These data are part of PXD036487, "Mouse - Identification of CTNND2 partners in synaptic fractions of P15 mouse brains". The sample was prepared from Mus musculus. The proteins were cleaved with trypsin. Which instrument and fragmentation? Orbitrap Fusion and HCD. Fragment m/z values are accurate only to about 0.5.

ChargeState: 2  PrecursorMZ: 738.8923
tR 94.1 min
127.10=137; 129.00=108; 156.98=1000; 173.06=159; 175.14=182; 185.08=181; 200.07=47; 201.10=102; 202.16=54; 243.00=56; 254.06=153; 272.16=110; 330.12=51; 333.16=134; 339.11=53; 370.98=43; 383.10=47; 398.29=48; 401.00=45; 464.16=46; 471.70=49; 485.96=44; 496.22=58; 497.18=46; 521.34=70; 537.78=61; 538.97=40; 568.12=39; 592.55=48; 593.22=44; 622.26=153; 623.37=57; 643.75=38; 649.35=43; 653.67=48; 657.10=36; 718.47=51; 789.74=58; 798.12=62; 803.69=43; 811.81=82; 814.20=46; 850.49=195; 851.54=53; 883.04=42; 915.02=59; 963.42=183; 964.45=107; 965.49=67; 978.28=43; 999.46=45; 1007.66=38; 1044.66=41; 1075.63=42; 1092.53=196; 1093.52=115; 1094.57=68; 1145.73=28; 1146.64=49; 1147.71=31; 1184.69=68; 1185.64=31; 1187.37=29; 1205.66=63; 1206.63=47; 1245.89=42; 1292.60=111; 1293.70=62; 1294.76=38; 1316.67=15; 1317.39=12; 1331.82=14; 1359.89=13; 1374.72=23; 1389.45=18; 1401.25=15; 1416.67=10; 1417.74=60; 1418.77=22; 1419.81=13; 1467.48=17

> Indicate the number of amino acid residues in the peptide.
It contains 13 residues.

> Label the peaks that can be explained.
333.16	y2
464.16	y3
521.34	y4
622.26	y5
850.49	y7
963.42	y8
1092.53	y9
1205.66	y10
1292.60	y11
185.08	b2
272.16	b3
129.00	y1-H2O
254.06	b3-H2O
496.22	b5-H2O
156.98	a2
623.37	y5 M+1
851.54	y7 M+1
964.45	y8 M+1
1093.52	y9 M+1
1206.63	y10 M+1
1293.70	y11 M+1

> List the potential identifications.
1) ALSIELLDTGMWK (prob. 99%)

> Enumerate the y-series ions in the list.
y2, y3, y4, y5, y7, y8, y9, y10 and y11.

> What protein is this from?
NACHT and WD repeat domain-containing protein 2 (Nwd2, Q6P5U7), residues 1209 to 1221.

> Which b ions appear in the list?
b2 and b3.